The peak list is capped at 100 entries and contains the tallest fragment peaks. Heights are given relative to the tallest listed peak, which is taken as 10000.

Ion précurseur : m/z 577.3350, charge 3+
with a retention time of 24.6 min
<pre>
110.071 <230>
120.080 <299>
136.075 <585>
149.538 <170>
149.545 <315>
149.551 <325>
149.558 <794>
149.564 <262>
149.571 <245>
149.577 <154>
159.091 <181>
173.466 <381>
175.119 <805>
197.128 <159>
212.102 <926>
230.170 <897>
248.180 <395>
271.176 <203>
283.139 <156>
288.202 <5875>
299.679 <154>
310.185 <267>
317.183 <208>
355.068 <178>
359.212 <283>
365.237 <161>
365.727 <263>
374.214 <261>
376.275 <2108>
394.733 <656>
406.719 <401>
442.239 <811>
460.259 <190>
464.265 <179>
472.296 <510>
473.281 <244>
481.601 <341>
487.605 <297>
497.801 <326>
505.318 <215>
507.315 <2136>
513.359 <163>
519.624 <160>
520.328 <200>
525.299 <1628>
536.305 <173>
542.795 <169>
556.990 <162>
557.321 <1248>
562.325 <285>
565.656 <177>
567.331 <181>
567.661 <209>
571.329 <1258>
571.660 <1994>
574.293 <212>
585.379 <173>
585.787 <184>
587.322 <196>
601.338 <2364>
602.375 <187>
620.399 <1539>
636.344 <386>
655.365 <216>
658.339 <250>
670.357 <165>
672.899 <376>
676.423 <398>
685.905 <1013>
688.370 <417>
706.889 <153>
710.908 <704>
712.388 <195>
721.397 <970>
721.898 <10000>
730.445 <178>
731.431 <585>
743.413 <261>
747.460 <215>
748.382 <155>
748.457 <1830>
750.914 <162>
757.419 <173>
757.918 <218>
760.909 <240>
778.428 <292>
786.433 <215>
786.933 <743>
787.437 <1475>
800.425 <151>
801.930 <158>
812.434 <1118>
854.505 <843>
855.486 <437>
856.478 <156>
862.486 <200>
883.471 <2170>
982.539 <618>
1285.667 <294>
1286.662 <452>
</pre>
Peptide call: [TMT6plex]-EIEPNAVQLMK[TMT6plex]
Confidence: 99%
PTMs: a TMT 6/10/11-plex tag on the N-terminus and a TMT 6/10/11-plex tag on K11; Calculated mass: 1728.9850 Da; Mass error: -1.0 ppm; Cleavages seen: 9 of 10; Measured neutral mass: 1728.983 Da; Order not shown by the fragments: P4-N5
Peak labels: intact tag (230.170), int. PNA (283.139), b1 (359.212), y1 (376.275), b2 (472.296), y2 (507.315), precursor-18^3 (571.329), precursor-17^3 (571.660), b3 (601.338), y3 (620.399), y4-18 (730.445), y4-17 (731.431), y4 (748.457), b5 (812.434), b6 (883.471), b7 (982.539)

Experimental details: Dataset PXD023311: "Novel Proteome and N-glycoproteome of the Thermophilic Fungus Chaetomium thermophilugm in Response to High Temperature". Sampled organism(s): Thermochaetoides thermophila. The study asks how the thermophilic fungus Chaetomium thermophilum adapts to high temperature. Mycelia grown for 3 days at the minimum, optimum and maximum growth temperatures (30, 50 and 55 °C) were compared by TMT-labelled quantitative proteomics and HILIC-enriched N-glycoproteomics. Sample details: strain: CGMCC 3.17990; material: mycelium; medium: CCM medium; time: 3 days growth; temperature: 30, 50 and 55 °C mixed in one TMT set; fraction: 1. Proteolysis was carried out with trypsin. Instrument: Q Exactive Plus; fragmentation: HCD.